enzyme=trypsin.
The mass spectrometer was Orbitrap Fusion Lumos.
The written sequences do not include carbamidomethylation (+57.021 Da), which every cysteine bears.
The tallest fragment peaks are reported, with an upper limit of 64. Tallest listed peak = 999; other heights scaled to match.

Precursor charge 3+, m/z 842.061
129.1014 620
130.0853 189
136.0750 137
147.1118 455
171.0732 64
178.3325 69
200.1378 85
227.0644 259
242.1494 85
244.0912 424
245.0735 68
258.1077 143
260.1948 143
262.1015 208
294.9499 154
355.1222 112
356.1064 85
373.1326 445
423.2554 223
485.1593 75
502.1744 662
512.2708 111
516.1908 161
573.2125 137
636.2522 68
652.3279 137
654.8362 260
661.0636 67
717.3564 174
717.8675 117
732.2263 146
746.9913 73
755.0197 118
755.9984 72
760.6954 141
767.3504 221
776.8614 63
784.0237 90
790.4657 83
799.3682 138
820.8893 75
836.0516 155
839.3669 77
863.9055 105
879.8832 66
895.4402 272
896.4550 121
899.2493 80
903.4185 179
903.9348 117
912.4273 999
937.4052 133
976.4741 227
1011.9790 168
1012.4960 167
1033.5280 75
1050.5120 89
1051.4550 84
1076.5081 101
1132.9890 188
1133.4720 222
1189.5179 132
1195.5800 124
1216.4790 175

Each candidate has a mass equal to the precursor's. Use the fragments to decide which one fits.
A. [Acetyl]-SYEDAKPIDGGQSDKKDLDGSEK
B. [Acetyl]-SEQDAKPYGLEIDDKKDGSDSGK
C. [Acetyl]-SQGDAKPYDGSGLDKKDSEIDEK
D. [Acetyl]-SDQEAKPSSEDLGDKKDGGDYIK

D, [Acetyl]-SDQEAKPSSEDLGDKKDGGDYIK. The counts of b and y ions that match are 2 for A, 7 for B, 4 for C and 21 for D.

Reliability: 99%
Fragment matches: y1-H2O (129.1014), y1-NH3 (130.0853), Y immonium (136.0750), y1 (147.1118), internal-AK (200.1378), b2-H2O (227.0644), internal-DQ (244.0912), b2 (245.0735), internal-QE (258.1077), y2 (260.1948), b3-H2O (355.1222), b3-NH3 (356.1064), b3 (373.1326), y3 (423.2554), b4 (502.1744), y9++ (512.2708), internal-PSSED (516.1908), b5 (573.2125), y6 (652.3279), y12++ (654.8362), y21+++ (760.6954), y7 (767.3504), y14++ (776.8614), p-H2O+++ (836.0516), y16++ (863.9055), y8 (895.4402), y17-H2O++ (903.4185), y17++ (912.4273), y18++ (976.4741), y19++ (1011.9790), b20++ (1051.4550), y20++ (1076.5081), b21++ (1132.9890), b22++ (1189.5179), y11 (1195.5800), b11 (1216.4790)